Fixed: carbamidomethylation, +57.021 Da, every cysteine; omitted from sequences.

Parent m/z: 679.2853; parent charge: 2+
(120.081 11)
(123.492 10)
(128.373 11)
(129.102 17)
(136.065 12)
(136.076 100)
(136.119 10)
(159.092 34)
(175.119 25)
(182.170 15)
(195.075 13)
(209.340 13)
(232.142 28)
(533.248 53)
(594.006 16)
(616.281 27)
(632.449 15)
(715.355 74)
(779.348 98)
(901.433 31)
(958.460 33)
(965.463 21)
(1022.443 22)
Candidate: GDYGWVM(ox)WDGR
Estimated confidence: confident
PTMs: oxidation on M7 | Chemical formula: C61H80N16O18S | Precursor neutral mass: 1356.556 Da
Matched peaks: y1 = 175.12, y2 = 232.14, y4 = 533.25, y6 = 779.35, y8 = 1022.44, y5-CH4SO = 616.28, y6-CH4SO = 715.36, y7-CH4SO = 901.43, immonium Y = 136.08, immonium W = 159.09

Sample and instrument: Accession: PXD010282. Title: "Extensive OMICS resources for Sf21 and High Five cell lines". The study's record names Spodoptera frugiperda and Trichoplusia ni. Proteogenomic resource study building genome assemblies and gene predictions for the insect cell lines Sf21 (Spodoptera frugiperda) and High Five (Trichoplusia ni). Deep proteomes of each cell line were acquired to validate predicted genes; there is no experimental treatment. Sample conditions: strain: High Five; material: cells; extract: tryptic peptides, high pH reversed-phase prefractionated; method: MaxQuant Andromeda peak list, HCD FTMS. The digesting enzyme was trypsin. Processing: isotope clusters collapsed and converted to charge 1; other peaks left as measured.